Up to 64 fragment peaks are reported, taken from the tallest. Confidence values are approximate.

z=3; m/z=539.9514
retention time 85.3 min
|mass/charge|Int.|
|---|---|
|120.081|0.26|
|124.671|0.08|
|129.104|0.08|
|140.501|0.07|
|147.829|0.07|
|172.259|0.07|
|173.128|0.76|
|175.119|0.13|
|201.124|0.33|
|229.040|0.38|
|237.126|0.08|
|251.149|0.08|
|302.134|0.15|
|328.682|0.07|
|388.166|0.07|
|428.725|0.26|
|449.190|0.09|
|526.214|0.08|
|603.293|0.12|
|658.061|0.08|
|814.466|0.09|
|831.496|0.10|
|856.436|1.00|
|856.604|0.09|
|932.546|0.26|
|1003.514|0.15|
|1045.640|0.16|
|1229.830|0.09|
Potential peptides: {"SLLSDVFPGVQYHR": 0.90}
Modified residues: none | Formula: C74H112N20O21 | Calculated mass: 1616.8311 Da | Precursor mass error: +0.8 ppm | Matched intensity: 60% | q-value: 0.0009 | Protein: Cytoplasmic dynein 1 heavy chain 1 (DYNC1H1, Q14204) | Position in protein: 2159-2172 | Protein's organism: Homo sapiens | Cleavage: one end was not made by the enzyme | Order taken from the database: S1-L2, L3-V6, P8-V10, Q11-H13
Annotation: 856.436: y7+, 173.128: a2+, 201.124: b2+, 428.725: y7++, 120.081: imm(F), 1003.514: y8+, 302.134: internal-SDV, 175.119: y1+, 603.293: y4+

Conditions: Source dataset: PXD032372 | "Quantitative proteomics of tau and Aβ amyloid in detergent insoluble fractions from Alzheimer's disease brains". Sample from Homo sapiens. Recorded for this sample: material: frontal cortex; clinical group: Alzheimer's disease. Digestion of the proteins employed trypsin. Run on Orbitrap Eclipse, fragmented with HCD.